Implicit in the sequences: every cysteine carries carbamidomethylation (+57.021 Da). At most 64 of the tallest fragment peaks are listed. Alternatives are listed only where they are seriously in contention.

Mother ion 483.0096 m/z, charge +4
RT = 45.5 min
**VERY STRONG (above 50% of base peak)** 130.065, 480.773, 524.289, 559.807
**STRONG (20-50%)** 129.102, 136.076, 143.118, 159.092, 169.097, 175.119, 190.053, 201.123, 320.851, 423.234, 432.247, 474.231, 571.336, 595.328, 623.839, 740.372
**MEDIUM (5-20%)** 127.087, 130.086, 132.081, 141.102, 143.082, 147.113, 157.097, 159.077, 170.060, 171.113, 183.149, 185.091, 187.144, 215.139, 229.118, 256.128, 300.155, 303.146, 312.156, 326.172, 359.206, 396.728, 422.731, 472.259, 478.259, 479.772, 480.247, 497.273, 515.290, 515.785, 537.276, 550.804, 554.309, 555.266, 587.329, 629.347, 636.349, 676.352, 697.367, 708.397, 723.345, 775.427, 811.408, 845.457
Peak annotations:
175.119: y1 +R
396.728: y6 2+
432.247: y7 2+ +A
480.773: y8 2+ +P
320.851: y8 3+
524.289: y9 2+ +S
559.807: y10 2+ +A
595.328: y11 2+ +A
623.839: y12 2+ +G
497.273: b4
740.372: b6 +WG
811.408: b7 +A
676.352: y5-NH3
775.427: y6-NH3
472.259: y8-NH3 2+
550.804: y10-H2O 2+
480.247: b4-NH3
723.345: b6-NH3
141.102: PA-CO internal
143.082: AA internal
143.118: AV-CO internal
157.097: SP-CO internal
159.077: AS internal
169.097: PA internal
171.113: AV internal
185.091: SP internal
201.123: ID-CO internal
229.118: ID internal
256.128: ASP internal
326.172: PID internal
159.092: imm(W)
Best match: [+43.0058]-KPIDWGAASPAVQSFRR
Est. probability: 35%
Runners-up: K[+43.0058]PIDWGAASPAVQSFRR (confidence 10%); something else (confidence 55%)
Too few site-determining ions to place the modification firmly.

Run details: The sample comes from Homo sapiens. The sample: material: lens fiber cells; extract: urea-insoluble fraction; lens region: cortex. The peptides result from digestion with trypsin. Spectra were acquired by HCD fragmentation; the instrument was Q Exactive.